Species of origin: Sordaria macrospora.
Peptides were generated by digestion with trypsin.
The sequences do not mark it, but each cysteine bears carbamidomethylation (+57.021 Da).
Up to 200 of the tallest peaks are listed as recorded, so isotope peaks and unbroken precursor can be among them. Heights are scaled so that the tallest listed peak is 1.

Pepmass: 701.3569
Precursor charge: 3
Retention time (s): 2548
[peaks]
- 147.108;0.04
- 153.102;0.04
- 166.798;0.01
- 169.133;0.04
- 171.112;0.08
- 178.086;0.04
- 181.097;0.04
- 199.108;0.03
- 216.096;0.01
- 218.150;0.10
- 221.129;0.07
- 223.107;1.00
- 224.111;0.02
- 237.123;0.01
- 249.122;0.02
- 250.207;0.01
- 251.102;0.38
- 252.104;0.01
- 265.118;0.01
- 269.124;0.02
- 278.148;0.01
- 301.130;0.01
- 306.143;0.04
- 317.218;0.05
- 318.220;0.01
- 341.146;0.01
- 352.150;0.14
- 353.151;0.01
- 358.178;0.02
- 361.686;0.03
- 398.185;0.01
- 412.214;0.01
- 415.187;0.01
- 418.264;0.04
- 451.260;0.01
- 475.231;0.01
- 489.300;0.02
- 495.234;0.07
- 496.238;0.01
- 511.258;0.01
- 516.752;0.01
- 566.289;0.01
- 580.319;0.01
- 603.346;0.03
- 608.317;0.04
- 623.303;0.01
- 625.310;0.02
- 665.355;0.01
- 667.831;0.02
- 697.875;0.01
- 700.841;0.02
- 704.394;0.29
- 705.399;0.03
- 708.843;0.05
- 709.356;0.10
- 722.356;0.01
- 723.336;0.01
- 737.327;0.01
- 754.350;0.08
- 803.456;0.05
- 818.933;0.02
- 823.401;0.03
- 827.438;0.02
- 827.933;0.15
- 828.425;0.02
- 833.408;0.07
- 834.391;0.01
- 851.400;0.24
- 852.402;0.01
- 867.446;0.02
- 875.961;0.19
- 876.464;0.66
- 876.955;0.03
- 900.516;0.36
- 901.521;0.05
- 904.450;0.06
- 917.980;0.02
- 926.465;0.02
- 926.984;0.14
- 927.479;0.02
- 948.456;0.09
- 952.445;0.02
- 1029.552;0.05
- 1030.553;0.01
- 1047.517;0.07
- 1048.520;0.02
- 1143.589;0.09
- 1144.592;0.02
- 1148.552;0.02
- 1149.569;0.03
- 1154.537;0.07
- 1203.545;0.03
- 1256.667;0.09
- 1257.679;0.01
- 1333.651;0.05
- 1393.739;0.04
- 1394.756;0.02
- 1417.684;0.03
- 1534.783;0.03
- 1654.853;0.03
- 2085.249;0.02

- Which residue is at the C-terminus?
  Lysine, i.e. K.

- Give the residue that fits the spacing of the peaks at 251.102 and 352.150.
  The observed gap, 101.048, agrees with the residue mass of threonine (T), 101.048.

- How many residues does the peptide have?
  It contains 19 residues.

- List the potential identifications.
  - SYTPPYHLNEPVTNATVAK [0.99]

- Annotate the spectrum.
  223.107,a(2)
251.102,b(2)
900.516,y(9)
704.394,y(7)
875.961,y(16)++
352.150,b(3)
218.150,y(2)
1143.589,y(11)
1256.667,y(12)
754.350,internal-PYHLNE
171.112,internal-VA
495.234,internal-PPYH
901.521,y(9) isotope
317.218,y(3)
803.456,y(8)
1029.552,y(10)
418.264,y(4)
608.317,internal-PPYHL
1393.739,y(13)
181.097,internal-TP-H2O
199.108,internal-TP
705.399,y(7) isotope
603.346,y(6)
917.980,y(17)-NH3++
489.300,y(5)
1144.592,y(11) isotope
867.446,y(16)-NH3++
926.465,y(17)++
224.111,a(2) isotope
827.438,y(15)++
625.310,internal-PYHLN
358.178,internal-PPY
265.118,internal-YT
834.391,b(15)-NH3++
722.356,internal-PPYHLN
1257.679,y(12) isotope
341.146,internal-NEP
301.130,internal-YH
1030.553,y(10) isotope
216.096,internal-TN
237.123,internal-YT-CO
318.220,y(3) isotope
252.104,b(2) isotope
353.151,b(3) isotope
496.238,internal-PPYH isotope

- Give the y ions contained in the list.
  y2, y3, y4, y5, y6, y7, y8, y9, y10, y11, y12, y13, y15, y16 and y17.

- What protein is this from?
  Dehydrogenase FUB6 (SMACR_05844, A0A8S8ZIN7), residues 67 to 85.